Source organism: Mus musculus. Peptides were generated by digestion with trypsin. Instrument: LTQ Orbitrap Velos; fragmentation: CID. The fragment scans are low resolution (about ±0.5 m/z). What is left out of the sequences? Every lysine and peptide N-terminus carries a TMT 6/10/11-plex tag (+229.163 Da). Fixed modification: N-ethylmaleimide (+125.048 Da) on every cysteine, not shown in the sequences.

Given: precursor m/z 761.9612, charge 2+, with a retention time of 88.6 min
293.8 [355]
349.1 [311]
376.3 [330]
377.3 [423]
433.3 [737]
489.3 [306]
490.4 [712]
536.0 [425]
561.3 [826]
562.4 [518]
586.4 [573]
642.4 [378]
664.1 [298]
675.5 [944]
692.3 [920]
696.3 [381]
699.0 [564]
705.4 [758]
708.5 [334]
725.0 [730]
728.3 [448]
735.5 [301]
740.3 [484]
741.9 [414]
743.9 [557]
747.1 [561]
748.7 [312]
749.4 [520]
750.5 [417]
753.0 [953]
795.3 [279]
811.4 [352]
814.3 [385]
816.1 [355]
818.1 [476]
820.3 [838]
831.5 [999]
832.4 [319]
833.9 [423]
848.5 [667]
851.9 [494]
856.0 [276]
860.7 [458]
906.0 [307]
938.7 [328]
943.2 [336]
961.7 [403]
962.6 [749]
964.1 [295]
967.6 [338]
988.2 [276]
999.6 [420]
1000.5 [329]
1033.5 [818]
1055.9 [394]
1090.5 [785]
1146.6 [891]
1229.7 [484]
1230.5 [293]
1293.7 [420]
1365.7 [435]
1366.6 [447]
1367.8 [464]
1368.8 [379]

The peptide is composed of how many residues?
It contains 10 residues.

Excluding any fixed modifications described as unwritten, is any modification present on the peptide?
Modifications to report: none.

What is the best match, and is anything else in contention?
1) FLAMGVLEGK (prob. 99%)

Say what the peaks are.
831.5 y6+ | 753.0 p-H2O++ | 675.5 y4+ | 692.3 b4+ | 1146.6 y9+ | 561.3 b3+ | 1033.5 y8+ | 1090.5 b8+ | 962.6 y7+ | 433.3 y2+ | 490.4 b2+ | 848.5 b6+ | 749.4 b5+ | 377.3 b1+ | 376.3 y1+ | 832.4 y6+ 13C | 349.1 a1+